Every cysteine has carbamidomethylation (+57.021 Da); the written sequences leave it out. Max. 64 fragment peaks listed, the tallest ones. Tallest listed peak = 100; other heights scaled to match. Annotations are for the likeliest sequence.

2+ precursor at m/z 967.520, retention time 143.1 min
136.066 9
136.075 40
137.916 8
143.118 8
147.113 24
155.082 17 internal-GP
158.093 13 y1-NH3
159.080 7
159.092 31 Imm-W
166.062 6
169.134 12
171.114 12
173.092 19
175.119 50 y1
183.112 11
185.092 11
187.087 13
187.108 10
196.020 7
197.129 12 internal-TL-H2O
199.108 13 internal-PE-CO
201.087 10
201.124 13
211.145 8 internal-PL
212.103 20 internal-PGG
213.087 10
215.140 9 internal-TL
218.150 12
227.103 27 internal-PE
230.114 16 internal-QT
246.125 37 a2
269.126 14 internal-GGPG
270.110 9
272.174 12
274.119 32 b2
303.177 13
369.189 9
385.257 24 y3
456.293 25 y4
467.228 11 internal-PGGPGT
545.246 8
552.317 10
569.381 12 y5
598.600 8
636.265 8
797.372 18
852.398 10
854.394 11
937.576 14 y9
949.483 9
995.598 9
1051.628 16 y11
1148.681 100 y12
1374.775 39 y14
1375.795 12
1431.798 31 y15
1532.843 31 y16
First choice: SWQTGPEPGGPGTLLAPLR [99%]
PTMs: none | Molecular formula: C87H136N24O26 | Taxon: Chlamydomonas reinhardtii | Precursor neutral mass: 1933.025 Da | Residues the ladder does not order: S1-W2, P6-E7, P11-L14, P17-L18

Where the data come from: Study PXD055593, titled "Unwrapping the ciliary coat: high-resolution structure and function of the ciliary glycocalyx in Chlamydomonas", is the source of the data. Sample origin: Chlamydomonas reinhardtii. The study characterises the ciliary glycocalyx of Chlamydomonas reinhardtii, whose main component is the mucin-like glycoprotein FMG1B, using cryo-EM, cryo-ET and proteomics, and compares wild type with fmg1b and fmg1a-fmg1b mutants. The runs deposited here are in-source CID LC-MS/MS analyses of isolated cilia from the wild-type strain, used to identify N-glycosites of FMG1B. The sample: strain: M32; genotype: wild type; material: isolated cilia. Protease used: trypsin. The fragmentation method was HCD, and the measurements were made on Q Exactive HF.